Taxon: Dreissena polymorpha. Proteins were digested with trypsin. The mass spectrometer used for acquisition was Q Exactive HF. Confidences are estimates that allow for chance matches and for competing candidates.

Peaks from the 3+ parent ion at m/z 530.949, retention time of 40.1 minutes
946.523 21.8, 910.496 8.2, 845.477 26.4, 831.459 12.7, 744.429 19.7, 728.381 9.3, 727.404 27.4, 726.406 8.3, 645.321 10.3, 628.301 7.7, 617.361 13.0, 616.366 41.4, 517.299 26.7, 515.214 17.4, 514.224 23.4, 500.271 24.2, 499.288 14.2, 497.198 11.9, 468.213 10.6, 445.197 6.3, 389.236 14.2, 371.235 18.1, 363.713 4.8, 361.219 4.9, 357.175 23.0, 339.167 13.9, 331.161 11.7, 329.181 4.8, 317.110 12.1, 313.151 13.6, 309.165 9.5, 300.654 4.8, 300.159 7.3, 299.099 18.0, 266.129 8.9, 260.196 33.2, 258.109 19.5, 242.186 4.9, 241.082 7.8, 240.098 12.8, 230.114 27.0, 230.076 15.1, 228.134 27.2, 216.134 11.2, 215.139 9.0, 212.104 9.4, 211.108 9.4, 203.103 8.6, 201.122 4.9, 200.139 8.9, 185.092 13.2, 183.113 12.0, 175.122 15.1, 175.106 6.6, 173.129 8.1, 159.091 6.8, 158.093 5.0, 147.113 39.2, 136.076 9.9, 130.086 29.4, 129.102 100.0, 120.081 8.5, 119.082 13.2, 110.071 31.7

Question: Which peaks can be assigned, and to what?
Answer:
147.113 → y1 +K
260.196 → y2 +L
389.236 → y3 +E
517.299 → y4 +Q
616.366 → y5 +V
744.429 → y6 +Q
845.477 → y7 +T
946.523 → y8 +T
216.134 → b2 +SK
331.161 → b3 +D
645.321 → b6 +NSI
129.102 → y1-H2O
130.086 → y1-NH3
242.186 → y2-H2O
499.288 → y4-H2O
500.271 → y4-NH3
726.406 → y6-H2O
727.404 → y6-NH3
363.713 → y6-H2O++
313.151 → b3-H2O
514.224 → b5-H2O
515.214 → b5-NH3
258.109 → b5-NH3++
628.301 → b6-NH3
173.129 → int. SI-CO
183.113 → int. SI-H2O
185.092 → int. TT-H2O
200.139 → int. QV-CO
201.122 → int. SI
203.103 → int. TT
212.104 → int. TQ-H2O
215.139 → int. IT
228.134 → int. QV
230.076 → int. DN
230.114 → int. TQ
299.099 → int. DNS-H2O
317.110 → int. DNS
329.181 → int. TQV
339.167 → int. VQE-H2O
357.175 → int. VQE

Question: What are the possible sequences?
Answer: SKDNSITTQVQELK
Chance of being right: 0.99
Close rivals: none

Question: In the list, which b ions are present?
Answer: b2, b3 and b6.